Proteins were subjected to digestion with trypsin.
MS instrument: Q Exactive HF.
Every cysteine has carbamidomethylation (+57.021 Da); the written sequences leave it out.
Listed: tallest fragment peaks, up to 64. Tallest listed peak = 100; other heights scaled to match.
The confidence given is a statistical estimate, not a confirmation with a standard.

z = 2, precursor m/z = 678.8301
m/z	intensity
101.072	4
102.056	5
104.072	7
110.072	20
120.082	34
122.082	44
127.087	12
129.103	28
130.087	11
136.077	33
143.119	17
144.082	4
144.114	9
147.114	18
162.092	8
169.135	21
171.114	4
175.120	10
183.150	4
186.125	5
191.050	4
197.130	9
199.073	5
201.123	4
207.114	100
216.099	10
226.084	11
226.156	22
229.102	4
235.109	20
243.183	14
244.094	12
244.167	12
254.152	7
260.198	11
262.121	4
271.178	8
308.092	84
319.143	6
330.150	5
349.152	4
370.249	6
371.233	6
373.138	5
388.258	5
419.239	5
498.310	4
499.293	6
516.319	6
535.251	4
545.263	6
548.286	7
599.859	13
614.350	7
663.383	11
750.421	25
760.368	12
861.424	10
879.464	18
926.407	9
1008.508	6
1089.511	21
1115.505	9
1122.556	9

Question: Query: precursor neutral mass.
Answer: In daltons, 1355.646, from (m/z − 1.00728) × 2.

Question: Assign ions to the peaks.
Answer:
- 101.072: imm. Q
- 102.056: imm. E
- 120.082: imm. F
- 129.103: y1-H2O
- 130.087: y1-NH3
- 147.114: y1
- 207.114: a2
- 235.109: b2
- 260.198: y2
- 349.152: b3
- 370.249: y3-H2O
- 371.233: y3-NH3
- 373.138: internal NEE
- 388.258: y3
- 498.310: y4-H2O
- 499.293: y4-NH3
- 516.319: y4
- 663.383: y5
- 750.421: y6
- 879.464: y7
- 1008.508: y8
- 1122.556: y9

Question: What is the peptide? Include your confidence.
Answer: SFNEESFQQLK [0.99]

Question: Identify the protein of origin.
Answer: Putative extracellular matrix protein slit (A0A4D5S0L0, Ixodes scapularis), residues 245 to 255.